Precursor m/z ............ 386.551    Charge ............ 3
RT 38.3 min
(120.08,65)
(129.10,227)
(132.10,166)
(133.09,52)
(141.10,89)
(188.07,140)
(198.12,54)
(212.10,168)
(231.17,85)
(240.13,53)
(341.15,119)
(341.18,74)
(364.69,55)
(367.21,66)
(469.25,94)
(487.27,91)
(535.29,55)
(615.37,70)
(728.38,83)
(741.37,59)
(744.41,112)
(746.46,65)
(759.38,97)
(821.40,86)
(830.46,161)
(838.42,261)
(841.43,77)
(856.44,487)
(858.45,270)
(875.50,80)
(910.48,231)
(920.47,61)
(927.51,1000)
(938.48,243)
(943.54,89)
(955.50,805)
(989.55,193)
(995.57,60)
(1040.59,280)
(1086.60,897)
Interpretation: APNEKMKQVL
Confidence in the match: 99%
PTMs: none | Elemental formula: C50H88N14O15S | Calculated monoisotopic mass: 1156.6274 Da | Share of listed intensity explained: 26% | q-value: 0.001 | Protein: Cilia- and flagella-associated protein 298 (CFAP298, P57076) | Precursor neutral mass: 1156.631 Da
Peak assignments: 132.10 y1, 141.10 a2, 231.17 y2, 341.15 int(PNE), 487.27 int(MKQV), 535.29 y9-NH3 2+, 728.38 int(PNEKMK), 746.46 y6, 875.50 y7, 989.55 y8, 1086.60 y9

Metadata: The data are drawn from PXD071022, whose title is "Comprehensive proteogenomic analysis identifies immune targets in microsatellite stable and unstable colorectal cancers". The sample was sourced from Homo sapiens. Recorded for this sample: material: primary tumor tissue (colon); clinical group: mucinous adenocarcinoma; extract: HLA class I peptides (W6/32 immunoprecipitation). The peptides were measured without protease digestion. Measurements were performed with Orbitrap Ascend as the instrument.